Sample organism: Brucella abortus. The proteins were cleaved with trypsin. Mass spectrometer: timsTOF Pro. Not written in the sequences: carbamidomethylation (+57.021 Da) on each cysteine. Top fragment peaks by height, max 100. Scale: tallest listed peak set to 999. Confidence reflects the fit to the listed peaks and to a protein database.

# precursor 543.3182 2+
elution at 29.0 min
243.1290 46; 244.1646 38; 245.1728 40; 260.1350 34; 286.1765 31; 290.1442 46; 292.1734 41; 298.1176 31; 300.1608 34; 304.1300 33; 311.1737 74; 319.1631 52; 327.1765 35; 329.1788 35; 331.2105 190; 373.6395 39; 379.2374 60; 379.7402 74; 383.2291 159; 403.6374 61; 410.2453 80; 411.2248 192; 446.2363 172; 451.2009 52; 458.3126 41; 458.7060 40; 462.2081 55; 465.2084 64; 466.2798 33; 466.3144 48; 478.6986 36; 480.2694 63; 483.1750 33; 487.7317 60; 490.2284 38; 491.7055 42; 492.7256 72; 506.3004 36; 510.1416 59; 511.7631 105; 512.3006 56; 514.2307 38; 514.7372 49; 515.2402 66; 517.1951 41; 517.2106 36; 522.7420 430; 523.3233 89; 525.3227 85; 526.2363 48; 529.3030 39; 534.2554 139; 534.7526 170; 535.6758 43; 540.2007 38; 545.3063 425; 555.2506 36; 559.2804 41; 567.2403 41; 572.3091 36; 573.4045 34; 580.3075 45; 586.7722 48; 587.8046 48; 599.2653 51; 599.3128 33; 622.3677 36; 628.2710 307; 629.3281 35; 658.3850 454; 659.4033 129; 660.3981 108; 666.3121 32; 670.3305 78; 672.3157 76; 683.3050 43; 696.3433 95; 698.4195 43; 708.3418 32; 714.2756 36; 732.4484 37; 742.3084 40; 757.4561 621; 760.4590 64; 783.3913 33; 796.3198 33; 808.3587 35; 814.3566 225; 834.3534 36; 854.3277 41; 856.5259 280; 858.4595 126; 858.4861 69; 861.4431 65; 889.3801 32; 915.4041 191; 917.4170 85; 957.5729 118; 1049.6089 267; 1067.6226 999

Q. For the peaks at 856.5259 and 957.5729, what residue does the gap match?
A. The spacing comes out at 101.0470. That corresponds to threonine (T), residue mass 101.0477.

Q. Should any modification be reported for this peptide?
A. Yes. On the peptide: deamidation on N7.

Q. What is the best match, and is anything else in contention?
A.
  QTVVLVN(deam)GVR, 99%

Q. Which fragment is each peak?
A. 311.1737 -> b3-H2O; 329.1788 -> b3; 331.2105 -> y3; 379.2374 -> y7^2+; 410.2453 -> b4-H2O; 411.2248 -> b4-NH3; 446.2363 -> y4; 523.3233 -> b5-H2O; 545.3063 -> y5; 658.3850 -> y6; 757.4561 -> y7; 856.5259 -> y8; 957.5729 -> y9

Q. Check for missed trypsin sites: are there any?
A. No missed sites.

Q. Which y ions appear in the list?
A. y3, y4, y5, y6, y7, y8 and y9.